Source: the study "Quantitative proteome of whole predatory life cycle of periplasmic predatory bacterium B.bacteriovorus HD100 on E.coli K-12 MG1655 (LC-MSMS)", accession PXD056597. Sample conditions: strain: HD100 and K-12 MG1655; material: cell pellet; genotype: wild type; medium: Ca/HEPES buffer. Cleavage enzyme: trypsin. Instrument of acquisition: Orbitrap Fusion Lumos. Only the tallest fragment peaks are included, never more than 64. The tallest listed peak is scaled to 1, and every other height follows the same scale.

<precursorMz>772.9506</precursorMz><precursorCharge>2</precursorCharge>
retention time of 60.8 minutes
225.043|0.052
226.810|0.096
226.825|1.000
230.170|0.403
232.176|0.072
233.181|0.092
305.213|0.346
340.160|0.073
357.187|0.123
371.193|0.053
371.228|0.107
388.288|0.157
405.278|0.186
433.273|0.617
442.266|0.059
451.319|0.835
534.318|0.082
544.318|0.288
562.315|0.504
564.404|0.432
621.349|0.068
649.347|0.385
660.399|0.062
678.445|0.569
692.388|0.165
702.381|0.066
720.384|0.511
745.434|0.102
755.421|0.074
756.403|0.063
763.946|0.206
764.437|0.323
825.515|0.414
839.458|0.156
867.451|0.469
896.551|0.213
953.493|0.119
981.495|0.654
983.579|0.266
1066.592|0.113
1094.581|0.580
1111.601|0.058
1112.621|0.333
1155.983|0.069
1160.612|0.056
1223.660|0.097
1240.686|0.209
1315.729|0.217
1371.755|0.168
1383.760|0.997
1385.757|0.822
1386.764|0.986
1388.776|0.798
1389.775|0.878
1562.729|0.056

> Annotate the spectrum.
tag ion at 305.213, a1 at 405.278, b1 at 433.273, y1 at 451.319, a2 at 534.318, b2 at 562.315, y2 at 564.404, a3 at 621.349, b3 at 649.347, y3 at 678.445, a4 at 692.388, b4 at 720.384, p-H2O++ at 763.946, p-NH3++ at 764.437, y4 at 825.515, a5 at 839.458, b5 at 867.451, y5 at 896.551, a6 at 953.493, b6 at 981.495, y6 at 983.579, b7 at 1094.581, y7 at 1112.621

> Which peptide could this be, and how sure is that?
1. [TMTpro]-QESAFNLK[TMTpro]: high, 99%